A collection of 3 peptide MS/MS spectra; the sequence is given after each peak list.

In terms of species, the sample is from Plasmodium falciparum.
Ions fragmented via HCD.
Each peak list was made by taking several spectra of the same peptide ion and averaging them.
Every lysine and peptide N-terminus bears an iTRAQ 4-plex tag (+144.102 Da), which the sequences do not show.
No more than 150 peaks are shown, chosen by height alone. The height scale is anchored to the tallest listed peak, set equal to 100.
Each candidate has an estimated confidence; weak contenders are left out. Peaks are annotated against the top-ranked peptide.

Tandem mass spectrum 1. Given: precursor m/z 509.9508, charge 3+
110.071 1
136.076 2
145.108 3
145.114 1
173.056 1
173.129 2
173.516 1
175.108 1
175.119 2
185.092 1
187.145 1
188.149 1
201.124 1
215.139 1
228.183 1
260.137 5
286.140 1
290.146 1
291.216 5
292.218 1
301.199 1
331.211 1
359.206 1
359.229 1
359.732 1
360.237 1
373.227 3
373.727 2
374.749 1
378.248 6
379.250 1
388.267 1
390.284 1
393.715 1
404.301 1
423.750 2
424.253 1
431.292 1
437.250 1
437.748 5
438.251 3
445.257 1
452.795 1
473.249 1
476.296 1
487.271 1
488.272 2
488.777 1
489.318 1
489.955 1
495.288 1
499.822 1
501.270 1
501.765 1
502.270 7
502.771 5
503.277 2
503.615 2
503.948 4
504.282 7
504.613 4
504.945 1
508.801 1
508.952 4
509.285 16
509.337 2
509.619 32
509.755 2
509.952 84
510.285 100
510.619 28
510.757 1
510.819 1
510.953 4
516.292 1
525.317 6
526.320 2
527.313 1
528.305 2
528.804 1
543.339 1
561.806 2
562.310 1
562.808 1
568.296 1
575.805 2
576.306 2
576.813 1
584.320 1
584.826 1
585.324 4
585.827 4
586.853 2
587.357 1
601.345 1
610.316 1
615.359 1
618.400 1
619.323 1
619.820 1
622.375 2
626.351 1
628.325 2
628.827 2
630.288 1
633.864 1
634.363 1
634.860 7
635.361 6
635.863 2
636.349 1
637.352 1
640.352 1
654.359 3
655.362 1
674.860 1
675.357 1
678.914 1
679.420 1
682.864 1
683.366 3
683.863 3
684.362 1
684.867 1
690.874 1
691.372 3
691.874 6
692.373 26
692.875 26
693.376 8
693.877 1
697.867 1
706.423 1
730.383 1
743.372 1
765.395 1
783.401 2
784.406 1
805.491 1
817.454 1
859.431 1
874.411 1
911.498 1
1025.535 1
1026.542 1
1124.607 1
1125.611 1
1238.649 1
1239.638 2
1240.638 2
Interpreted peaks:
ion	m/z
cleaved tag	145.108
b(1)+	260.137
y(1)+	291.216
y(1)+ 13C	292.218
a(2)+	331.211
b(2)+	359.206
y(2)-H2O+	360.237
b(4)++	373.227
b(4)++ 13C	373.727
y(2)+	378.248
y(2)+ 13C	379.250
b(5)++	437.748
b(5)++ 13C	438.251
a(3)+	445.257
b(3)+	473.249
b(6)++	502.270
b(6)++ 13C	502.771
b(6)++ 13C2	503.277
prec-H2O+++	503.948
prec-NH3+++	504.282
prec-NH3+++ 13C	504.613
prec-NH3+++ 13C2	504.945
prec+++	509.952
prec+++ 13C	510.285
prec+++ 13C2	510.619
prec+++ 13C3	510.953
internal NKE	516.292
y(3)+	525.317
y(3)+ 13C	526.320
y(6)++	528.305
y(6)++ 13C	528.804
b(7)++	575.805
b(7)++ 13C	576.306
b(7)++ 13C2	576.813
y(7)++	585.324
y(7)++ 13C	585.827
b(8)-H2O++	610.316
internal VNKE	615.359
b(8)++	619.323
b(8)++ 13C	619.820
y(8)-NH3++	626.351
y(8)++	634.860
y(8)++ 13C	635.361
y(8)++ 13C2	635.863
y(4)-H2O+	636.349
y(4)-H2O+ 13C	637.352
y(4)+	654.359
y(4)+ 13C	655.362
y(5)-H2O+	765.395
y(5)+	783.401
y(5)+ 13C	784.406
Potential peptides: {"DVNKEEFSK": "99%"}

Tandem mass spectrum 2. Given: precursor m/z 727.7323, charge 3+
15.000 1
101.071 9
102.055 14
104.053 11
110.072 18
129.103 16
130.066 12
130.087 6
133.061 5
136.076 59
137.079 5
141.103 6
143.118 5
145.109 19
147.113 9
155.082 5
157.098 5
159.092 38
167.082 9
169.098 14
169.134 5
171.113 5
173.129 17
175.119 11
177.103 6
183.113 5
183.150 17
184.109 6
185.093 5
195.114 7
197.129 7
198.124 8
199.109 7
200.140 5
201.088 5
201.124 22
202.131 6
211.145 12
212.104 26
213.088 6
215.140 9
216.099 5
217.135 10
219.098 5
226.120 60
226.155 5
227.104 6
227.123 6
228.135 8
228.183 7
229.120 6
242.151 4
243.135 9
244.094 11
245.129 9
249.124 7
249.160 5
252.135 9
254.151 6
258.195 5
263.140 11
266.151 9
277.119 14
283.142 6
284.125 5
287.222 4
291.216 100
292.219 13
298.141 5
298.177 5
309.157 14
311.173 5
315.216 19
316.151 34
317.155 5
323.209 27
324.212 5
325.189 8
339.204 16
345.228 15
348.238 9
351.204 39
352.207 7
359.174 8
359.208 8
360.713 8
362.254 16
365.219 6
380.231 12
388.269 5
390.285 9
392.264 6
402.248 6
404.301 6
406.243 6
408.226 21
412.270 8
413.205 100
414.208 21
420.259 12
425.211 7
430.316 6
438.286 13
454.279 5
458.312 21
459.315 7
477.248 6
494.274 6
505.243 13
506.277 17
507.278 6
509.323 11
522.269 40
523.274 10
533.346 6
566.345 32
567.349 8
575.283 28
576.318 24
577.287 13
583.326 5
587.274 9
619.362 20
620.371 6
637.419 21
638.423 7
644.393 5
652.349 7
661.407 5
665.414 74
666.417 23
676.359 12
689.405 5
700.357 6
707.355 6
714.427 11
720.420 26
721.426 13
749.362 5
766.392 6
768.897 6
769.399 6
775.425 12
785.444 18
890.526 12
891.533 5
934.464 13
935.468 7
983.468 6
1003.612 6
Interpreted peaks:
ion	m/z
imm Q	101.071
imm E	102.055
cleaved tag	145.109
y(2)-H2O+	201.088
b(1)+	202.131
y(2)+	219.098
a(2)+	287.222
y(3)-H2O+	298.141
b(2)+	315.216
y(3)+	316.151
y(3)+ 13C	317.155
b(3)+	412.270
y(4)+	413.205
y(4)+ 13C	414.208
b(4)+	509.323
b(5)+	566.345
b(5)+ 13C	567.349
a(6)+	637.419
a(6)+ 13C	638.423
b(6)+	665.414
b(6)+ 13C	666.417
b(8)+	890.526
b(8)+ 13C	891.533
y(9)+	934.464
y(9)+ 13C	935.468
b(9)+	1003.612
Potential peptides: {"GLPPGVPQLPFPPNVNPPAE": "99%"}

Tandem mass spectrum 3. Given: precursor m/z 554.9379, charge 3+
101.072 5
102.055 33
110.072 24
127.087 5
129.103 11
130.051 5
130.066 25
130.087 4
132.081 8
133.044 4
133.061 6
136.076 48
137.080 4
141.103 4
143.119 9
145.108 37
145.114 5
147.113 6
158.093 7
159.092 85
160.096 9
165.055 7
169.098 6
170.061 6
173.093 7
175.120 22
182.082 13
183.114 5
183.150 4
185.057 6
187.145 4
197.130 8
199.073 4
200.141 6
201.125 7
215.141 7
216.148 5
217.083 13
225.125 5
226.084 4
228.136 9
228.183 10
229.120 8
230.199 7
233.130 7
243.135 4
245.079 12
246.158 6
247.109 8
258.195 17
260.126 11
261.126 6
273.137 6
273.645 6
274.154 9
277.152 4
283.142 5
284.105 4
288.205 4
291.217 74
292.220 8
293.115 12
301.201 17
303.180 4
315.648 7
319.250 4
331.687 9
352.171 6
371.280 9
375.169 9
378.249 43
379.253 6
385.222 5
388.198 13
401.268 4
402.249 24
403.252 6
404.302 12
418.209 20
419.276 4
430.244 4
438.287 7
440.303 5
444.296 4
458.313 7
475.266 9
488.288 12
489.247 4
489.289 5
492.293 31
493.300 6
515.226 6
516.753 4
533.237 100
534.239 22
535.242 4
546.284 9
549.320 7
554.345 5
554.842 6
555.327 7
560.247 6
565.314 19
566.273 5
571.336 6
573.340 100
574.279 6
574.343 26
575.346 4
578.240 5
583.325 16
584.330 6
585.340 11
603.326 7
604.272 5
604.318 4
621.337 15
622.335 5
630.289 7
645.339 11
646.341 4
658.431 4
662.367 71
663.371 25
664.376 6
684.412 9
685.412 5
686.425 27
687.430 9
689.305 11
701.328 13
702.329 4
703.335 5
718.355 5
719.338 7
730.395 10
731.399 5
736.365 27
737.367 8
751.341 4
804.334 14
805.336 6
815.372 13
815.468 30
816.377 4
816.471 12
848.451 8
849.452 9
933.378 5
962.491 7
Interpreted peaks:
ion	m/z
imm Y	136.076
imm Y 13C	137.080
cleaved tag	145.108
y(1)-NH3+	158.093
imm W	159.092
imm W 13C	160.096
y(1)+	175.120
b(1)+	216.148
internal PAN	283.142
y(2)+	288.205
b(2)+	303.180
y(5)++	331.687
internal PYN	375.169
y(3)-NH3+	385.222
y(3)+	402.249
y(3)+ 13C	403.252
b(3)+	418.209
b(4)-H2O+	515.226
b(4)+	533.237
b(4)+ 13C	534.239
b(4)+ 13C2	535.242
y(4)+	565.314
internal PANWP	566.273
b(5)+	630.289
y(5)-NH3+	645.339
y(5)-NH3+ 13C	646.341
y(5)+	662.367
y(5)+ 13C	663.371
y(5)+ 13C2	664.376
b(6)+	701.328
b(6)+ 13C	702.329
b(7)+	815.372
b(7)+ 13C	816.377
y(6)+	848.451
y(7)+	962.491
Potential peptides: {"ASDDPANWPYNLR": "99%"}